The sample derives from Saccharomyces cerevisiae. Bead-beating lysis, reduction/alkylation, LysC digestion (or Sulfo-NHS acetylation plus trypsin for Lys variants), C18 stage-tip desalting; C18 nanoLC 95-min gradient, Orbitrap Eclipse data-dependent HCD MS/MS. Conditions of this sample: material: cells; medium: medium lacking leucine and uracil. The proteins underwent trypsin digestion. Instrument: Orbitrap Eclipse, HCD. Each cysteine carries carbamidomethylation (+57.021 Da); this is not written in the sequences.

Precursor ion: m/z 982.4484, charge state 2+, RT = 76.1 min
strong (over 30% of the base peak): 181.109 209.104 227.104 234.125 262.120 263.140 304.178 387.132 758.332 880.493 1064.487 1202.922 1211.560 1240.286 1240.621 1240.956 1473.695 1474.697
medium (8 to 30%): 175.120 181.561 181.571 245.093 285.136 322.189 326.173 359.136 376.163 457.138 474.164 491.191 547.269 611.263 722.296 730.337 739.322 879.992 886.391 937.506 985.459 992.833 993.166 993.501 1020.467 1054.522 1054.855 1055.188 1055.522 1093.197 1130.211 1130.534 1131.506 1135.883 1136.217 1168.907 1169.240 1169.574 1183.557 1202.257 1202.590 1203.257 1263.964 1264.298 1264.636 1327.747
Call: NFNDPEVQGDMK[Acetyl]HFPF, favoured, 75%
Neutral mass: 1962.882 Da
Interpreted peaks:
263.140  y2
547.269  y4
1020.467  y8
1473.695  y12
262.120  b2
376.163  b3
491.191  b4
1131.506  y9-NH3
245.093  b2-NH3
359.136  b3-NH3
474.164  b4-NH3
234.125  a2
326.173  internal PEV
1474.697  y12 isotope